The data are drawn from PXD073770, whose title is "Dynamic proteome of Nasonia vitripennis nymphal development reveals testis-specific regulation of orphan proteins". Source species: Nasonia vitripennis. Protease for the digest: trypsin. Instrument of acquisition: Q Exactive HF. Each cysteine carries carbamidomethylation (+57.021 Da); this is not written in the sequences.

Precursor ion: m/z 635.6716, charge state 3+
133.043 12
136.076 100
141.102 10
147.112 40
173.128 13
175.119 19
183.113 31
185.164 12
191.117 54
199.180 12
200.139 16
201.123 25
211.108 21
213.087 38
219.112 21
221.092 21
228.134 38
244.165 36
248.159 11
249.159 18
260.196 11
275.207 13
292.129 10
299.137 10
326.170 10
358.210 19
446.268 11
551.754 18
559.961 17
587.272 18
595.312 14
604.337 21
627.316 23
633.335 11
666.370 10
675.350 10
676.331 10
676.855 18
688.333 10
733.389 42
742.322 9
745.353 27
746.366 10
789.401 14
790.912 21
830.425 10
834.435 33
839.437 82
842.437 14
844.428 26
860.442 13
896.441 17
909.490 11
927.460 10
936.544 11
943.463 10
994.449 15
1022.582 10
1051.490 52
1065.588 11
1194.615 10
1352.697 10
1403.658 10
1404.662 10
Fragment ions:
147.112,y1 +K
275.207,y2 +K
666.370,y5 +DYI
936.544,y8 +AAK
1065.588,y9 +E
1194.615,y10 +E
633.335,y11++ +A
1352.697,y12 +S
676.855,y12++
733.389,y13++ +L
790.912,y14++ +D
839.437,y15++ +P
559.961,y15+++
896.441,y16++ +N
228.134,b2 +IN
830.425,y15-H2O++
211.108,b2-NH3
200.139,a2
326.170,internal PDL
136.076,imm(Y)
Assignment: INPDLSAEEAAKDYIKK
Match probability: 99%
Neutral mass: 1903.993 Da
Residues the ladder does not order: A10-K12, D13-I15